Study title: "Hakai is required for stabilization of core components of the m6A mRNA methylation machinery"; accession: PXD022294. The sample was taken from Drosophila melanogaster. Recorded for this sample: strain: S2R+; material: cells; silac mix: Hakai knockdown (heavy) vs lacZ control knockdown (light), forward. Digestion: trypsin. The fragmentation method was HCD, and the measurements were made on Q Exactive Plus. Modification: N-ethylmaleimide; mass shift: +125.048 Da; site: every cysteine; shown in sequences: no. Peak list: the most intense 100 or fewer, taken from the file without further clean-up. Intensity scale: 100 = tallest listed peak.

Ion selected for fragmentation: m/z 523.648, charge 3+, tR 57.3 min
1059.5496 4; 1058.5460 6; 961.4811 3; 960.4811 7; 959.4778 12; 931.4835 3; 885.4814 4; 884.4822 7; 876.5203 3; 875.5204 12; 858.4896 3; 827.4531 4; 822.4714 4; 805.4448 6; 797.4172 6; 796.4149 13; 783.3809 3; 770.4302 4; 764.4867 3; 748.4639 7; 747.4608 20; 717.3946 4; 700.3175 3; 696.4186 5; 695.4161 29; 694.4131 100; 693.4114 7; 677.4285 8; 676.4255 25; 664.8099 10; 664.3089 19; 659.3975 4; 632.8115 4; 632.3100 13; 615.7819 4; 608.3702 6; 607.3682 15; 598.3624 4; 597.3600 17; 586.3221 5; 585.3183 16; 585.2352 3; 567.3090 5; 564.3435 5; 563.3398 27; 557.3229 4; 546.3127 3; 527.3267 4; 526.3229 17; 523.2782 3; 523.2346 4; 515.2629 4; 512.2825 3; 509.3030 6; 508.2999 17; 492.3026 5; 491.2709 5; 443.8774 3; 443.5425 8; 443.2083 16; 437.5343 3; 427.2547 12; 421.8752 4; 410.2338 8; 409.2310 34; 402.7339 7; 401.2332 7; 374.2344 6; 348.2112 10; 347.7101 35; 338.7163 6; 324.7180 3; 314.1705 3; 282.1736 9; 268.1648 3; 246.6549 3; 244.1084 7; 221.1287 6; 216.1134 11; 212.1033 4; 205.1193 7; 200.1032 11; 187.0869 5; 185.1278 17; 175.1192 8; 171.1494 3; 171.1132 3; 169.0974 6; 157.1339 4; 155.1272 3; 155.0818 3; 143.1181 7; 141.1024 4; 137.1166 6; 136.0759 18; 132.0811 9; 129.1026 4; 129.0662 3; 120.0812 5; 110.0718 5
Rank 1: K(+8.01)VQQALAQPAVLER(+10.01) (very high)
Modifications: a heavy SILAC label on K1 and a heavy SILAC label on R14 | Formula: C56[13C]12H119N15[15N]6O20 | Share of listed intensity explained: 51% | Bonds covered: 10 of 13 | Neutral mass: 1567.922 Da
Marked peaks:
* 185.1278 = y1 +R(+10.01)
* 314.1705 = y2 +E
* 427.2547 = y3 +L
* 526.3229 = y4 +V
* 597.3600 = y5 +A
* 694.4131 = y6 +P
* 347.7101 = y6 2+
* 822.4714 = y7 +Q
* 492.3026 = b4
* 246.6549 = b4 2+
* 563.3398 = b5 +A
* 282.1736 = b5 2+
* 676.4255 = b6 +L
* 338.7163 = b6 2+
* 747.4608 = b7 +A
* 374.2344 = b7 2+
* 875.5204 = b8 +Q
* 805.4448 = y7-NH3
* 402.7339 = y7-H2O 2+
* 546.3127 = b5-NH3
* 659.3975 = b6-NH3
* 858.4896 = b8-NH3
* 141.1024 = PA-CO internal
* 143.1181 = AV-CO internal
* 169.0974 = PA internal
* 171.1132 = AV internal
* 200.1032 = QA internal
* 268.1648 = PAV internal
* 348.2112 = y6 2+ iso1
* 527.3267 = y4 iso1
* 564.3435 = b5 iso1
* 598.3624 = y5 iso1
* 677.4285 = b6 iso1
* 695.4161 = y6 iso1
* 696.4186 = y6 iso2
* 748.4639 = b7 iso1
* 876.5203 = b8 iso1